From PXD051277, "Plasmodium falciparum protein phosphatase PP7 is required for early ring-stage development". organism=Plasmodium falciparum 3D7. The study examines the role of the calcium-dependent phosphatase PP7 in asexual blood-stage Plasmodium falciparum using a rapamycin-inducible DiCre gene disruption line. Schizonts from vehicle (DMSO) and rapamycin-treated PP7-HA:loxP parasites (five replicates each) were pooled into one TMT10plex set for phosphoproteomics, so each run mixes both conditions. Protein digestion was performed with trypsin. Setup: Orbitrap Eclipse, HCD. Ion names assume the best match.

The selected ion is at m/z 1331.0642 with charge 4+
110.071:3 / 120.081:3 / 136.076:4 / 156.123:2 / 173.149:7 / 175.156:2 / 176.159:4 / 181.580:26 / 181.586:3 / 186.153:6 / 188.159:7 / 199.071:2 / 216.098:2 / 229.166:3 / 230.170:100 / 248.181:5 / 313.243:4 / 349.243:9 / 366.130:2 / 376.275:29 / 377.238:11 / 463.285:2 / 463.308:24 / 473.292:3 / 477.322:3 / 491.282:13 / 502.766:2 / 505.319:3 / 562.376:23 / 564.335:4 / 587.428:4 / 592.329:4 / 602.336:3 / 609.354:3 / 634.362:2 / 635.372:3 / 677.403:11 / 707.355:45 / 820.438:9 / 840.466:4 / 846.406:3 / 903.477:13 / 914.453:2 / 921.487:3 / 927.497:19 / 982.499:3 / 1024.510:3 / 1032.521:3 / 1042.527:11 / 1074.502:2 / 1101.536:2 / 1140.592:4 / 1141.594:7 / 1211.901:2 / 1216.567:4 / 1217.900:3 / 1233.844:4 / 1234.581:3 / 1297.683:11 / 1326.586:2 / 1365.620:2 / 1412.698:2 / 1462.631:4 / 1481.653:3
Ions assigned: no assignments
ID: unknown
Precursor neutral mass: 5320.228 Da